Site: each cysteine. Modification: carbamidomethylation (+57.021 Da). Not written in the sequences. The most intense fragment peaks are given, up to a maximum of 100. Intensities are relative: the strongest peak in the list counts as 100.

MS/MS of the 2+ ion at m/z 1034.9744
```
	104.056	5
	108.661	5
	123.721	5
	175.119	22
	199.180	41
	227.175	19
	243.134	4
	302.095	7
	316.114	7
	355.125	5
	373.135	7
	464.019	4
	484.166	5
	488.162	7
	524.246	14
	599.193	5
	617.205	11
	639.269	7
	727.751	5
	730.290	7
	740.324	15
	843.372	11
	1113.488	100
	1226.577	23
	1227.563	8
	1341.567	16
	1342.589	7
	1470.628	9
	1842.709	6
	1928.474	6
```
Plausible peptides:
1) IIEGDAEDLPFETDYADR	fairly high, 90%
Mass error: +3.4 ppm
Share of listed intensity explained: 71%
Backbone bonds with an ion: 8 of 17
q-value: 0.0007
Order not fixed by the main ion series: E3-A6, E7-D8, P10-E12, Y15-D17
Annotated peaks: 1113.488 (y9), 199.180 (a2), 1226.577 (y10), 175.119 (y1), 227.175 (b2), 740.324 (y6), 524.246 (y4), 843.372 (b8), 1470.628 (y12), 639.269 (y5), 316.114 (int. DAE), 373.135 (int. EGDA), 243.134 (int. IE)

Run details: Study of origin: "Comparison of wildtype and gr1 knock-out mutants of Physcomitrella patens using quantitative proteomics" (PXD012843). Origin (species): Physcomitrium patens. Conditions of this sample: material: protonema; treatment: high light; time: 1 h; mixed genotypes: wild type background (plastid roGFP2 sensor line) and gr1 knockout. Digestion of the proteins employed trypsin. The instrument in this experiment was Q Exactive; ions were fragmented by HCD.